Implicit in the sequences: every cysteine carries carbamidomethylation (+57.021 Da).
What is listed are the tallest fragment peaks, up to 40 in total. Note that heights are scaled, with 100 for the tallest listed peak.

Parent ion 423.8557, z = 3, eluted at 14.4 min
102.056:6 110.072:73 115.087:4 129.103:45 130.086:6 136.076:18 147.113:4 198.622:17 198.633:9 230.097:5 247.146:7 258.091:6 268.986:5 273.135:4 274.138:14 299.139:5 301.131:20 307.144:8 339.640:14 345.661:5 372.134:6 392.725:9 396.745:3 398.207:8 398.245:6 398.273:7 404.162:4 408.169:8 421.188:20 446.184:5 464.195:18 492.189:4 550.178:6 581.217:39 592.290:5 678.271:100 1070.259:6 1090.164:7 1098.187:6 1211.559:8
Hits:
1. KYYHPCNCK: 99%
Modified residues: only the fixed ones
Calculated mass: 1268.5430 Da
Precursor mass error: +1.7 ppm
Bond coverage: 6 of 8
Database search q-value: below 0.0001
Source protein: Peptidase M16 (FUT82_13050, A0A0B7GR12)
Peak labels:
102.056 6 ?
110.072 73 imm(H)
115.087 4 ?
129.103 45 y1-H2O
130.086 6 y1-NH3
136.076 18 imm(Y)
147.113 4 y1
198.622 17 ?
198.633 9 ?
230.097 5 int PC-CO
247.146 7 ?
258.091 6 int PC
268.986 5 ?
273.135 4 int YH-CO
274.138 14 ?
299.139 5 ?
301.131 20 int YH
307.144 8 y2
339.640 14 y5++
345.661 5 ?
372.134 6 int PCN
392.725 9 ?
396.745 3 ?
398.207 8 ?
398.245 6 ?
398.273 7 ?
404.162 4 y3-NH3
408.169 8 y6++
421.188 20 y3
446.184 5 ?
464.195 18 int YYH
492.189 4 ?
550.178 6 ?
581.217 39 y4
592.290 5 b4
678.271 100 y5
1070.259 6 ?
1090.164 7 ?
1098.187 6 ?
1211.559 8 ?

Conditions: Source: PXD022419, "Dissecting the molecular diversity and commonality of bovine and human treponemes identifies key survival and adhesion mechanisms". Recorded for this sample: organism: Treponema phagedenis; material: cell pellet. Proteins were cut into peptides with trypsin. Note that the instrument was Q Exactive.